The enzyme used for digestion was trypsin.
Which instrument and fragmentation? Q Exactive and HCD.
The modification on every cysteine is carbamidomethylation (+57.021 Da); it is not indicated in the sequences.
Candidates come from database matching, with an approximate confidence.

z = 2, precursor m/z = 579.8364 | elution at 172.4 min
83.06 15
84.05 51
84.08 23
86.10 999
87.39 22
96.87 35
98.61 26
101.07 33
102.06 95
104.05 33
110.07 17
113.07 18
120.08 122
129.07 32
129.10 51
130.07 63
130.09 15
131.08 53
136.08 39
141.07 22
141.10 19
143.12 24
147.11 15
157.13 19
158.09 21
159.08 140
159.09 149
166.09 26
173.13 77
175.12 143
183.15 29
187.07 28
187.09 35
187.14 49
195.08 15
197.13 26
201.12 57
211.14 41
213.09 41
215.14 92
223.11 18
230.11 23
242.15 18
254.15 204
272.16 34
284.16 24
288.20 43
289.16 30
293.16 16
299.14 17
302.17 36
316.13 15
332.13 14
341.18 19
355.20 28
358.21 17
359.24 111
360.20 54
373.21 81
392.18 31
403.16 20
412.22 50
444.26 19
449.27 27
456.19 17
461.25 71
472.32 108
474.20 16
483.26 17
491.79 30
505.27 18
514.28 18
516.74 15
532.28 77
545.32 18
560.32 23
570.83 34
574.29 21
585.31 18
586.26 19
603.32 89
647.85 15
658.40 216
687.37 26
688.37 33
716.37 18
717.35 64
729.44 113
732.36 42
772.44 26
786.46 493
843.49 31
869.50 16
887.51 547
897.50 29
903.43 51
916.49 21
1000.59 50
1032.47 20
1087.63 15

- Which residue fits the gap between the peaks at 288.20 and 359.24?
  The two peaks differ by 71.04; this matches alanine (A), residue mass 71.04.

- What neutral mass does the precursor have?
  1157.658 Da, from (m/z − 1.00728) × 2.

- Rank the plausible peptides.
  ASITGAWIALR, 99%

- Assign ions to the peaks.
  175.12: y1 | 288.20: y2 | 359.24: y3 | 472.32: y4 | 658.40: y5 | 729.44: y6 | 786.46: y7 | 887.51: y8 | 444.26: y8++ | 1000.59: y9 | 1087.63: y10 | 159.08: b2 | 272.16: b3 | 373.21: b4 | 158.09: y1-NH3 | 869.50: y8-H2O | 491.79: y9-H2O++ | 141.07: b2-H2O | 254.15: b3-H2O | 355.20: b4-H2O | 412.22: b5-H2O | 483.26: b6-H2O | 131.08: a2 | 570.83: precursor-H2O++ | 101.07: internal GA-CO | 129.07: internal GA | 173.13: internal SI-CO | 187.14: internal IT-CO | 197.13: internal IT-H2O | 201.12: internal SI | 215.14: internal IT | 230.11: internal TGA | 284.16: internal SIT-H2O | 302.17: internal SIT | 86.10: imm(L/I) | 159.09: imm(W)

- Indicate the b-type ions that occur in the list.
  b2, b3 and b4.

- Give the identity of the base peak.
  m/z 86.10 is labelled imm(L/I), which refers to the immonium ion of leucine or isoleucine.